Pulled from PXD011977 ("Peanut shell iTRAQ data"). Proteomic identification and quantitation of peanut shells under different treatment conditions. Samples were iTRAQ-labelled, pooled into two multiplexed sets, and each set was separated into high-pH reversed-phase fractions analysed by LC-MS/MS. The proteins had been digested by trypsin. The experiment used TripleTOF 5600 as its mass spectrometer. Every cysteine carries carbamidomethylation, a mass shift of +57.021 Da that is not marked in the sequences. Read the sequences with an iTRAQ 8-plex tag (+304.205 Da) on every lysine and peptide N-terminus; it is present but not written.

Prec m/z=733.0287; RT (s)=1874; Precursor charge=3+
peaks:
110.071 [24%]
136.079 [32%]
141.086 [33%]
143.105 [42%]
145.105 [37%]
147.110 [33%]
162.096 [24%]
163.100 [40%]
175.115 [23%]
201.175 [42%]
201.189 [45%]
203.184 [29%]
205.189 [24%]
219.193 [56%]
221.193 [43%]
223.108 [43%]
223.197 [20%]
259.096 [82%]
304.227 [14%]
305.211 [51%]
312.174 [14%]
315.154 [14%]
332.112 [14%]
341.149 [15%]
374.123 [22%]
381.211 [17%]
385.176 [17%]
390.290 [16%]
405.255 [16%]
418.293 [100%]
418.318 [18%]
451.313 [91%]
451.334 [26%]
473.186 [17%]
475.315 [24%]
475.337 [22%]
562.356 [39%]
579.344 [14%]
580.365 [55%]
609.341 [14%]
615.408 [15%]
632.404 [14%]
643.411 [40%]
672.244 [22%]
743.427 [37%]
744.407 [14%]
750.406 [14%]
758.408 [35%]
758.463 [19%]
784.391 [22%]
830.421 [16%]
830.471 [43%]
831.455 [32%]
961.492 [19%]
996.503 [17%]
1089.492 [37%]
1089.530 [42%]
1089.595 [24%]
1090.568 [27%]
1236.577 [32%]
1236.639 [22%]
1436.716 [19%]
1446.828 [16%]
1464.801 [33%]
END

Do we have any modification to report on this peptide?
The answer is no.

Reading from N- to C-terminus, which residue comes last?
That is lysine (K).

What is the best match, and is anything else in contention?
{"IGPADTDDFMSYEK": 0.99}

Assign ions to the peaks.
305.211 intact tag, 418.293 b1, 451.313 y1, 475.315 b2, 562.356 y2-18, 580.365 y2, 615.408 a4, 643.411 b4, 743.427 y3, 830.471 y4, 961.492 y5, 1089.530 b8, 1090.568 y6-18

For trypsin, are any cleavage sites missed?
None.

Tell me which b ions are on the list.
b1, b2, b4 and b8.

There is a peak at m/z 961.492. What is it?
You are looking at y5 at m/z 961.492, which corresponds to the last 5 residues (MSYEK), charge 1+.